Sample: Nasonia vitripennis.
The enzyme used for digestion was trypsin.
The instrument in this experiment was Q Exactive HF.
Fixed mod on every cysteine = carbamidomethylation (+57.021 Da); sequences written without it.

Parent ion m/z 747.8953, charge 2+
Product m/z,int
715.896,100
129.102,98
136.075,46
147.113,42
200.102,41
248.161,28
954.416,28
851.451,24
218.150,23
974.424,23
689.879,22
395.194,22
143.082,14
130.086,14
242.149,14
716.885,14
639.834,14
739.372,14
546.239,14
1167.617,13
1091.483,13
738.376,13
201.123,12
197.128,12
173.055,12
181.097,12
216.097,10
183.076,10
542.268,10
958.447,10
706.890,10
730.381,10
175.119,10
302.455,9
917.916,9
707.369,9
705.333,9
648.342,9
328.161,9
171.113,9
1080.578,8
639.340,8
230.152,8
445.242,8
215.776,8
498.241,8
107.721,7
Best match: AQQSTKLETIM(+15.99)TK
Match confidence: firm, 99%
Mods: oxidation on M11 | Chemical formula: C62H111N17O23S | Mass error: +0.1 ppm | Source protein: Inosine-5'-monophosphate dehydrogenase (A0A7M7T9R4) | Protein positions: 175-187 | Protein's organism: Nasonia vitripennis | Precursor neutral mass: 1493.776 Da | Residues the ladder does not order: A1-Q2, T5-K6, E8-I10
Annotation: 129.102 y1-H2O, 130.086 y1-NH3, 147.113 y1, 183.076 b2-NH3, 200.102 b2, 230.152 y2-H2O, 248.161 y2, 328.161 b3, 395.194 y3, 445.242 internal QSTK, 639.340 y11-H2O(2+), 639.834 y11-NH3(2+), 648.342 y11(2+), 715.896 p-CH4SO(2+), 738.376 y6, 739.372 p-NH3(2+), 851.451 y7, 1080.578 y9, 1167.617 y10
Probable second peptide in the scan: LGAYHYENQSDAK (2+, m/z 748.35): 171.113 b2, 218.150 y2, 242.149 b3, 542.268 b5, 705.333 b6, 954.416 y8